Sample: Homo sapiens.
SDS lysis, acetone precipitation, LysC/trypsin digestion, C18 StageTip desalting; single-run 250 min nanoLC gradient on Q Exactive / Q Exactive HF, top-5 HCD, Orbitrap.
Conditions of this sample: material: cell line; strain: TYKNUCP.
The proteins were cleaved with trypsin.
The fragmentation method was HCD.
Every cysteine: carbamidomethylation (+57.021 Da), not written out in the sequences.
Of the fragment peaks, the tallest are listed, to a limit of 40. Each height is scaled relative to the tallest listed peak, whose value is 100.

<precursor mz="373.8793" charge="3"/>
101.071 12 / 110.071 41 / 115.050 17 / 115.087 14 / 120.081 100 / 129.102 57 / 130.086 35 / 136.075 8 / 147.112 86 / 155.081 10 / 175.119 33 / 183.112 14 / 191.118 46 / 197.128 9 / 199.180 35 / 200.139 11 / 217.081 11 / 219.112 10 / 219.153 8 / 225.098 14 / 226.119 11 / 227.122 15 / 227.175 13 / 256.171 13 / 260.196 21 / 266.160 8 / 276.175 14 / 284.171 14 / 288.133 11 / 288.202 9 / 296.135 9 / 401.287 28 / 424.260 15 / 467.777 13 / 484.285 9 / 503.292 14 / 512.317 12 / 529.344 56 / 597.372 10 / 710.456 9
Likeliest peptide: (+43.01)-AASHLLSIHK (firm, 99%)
PTMs: carbamylation on the N-terminus; Monoisotopic mass: 1118.6196 Da; Error: -3.2 ppm; Explained intensity: 38%; Backbone bonds with an ion: 8 of 9; Order not shown by the fragments: S7-I8
Peak assignments: 110.071 = H immonium, 115.050 = b1, 129.102 = y1-H2O, 130.086 = y1-NH3, 147.112 = y1, 266.160 = y2-H2O, 284.171 = y2, 296.135 = int(ASH), 424.260 = y7 2+, 467.777 = y8 2+, 484.285 = y4, 503.292 = y9 2+, 597.372 = y5, 710.456 = y6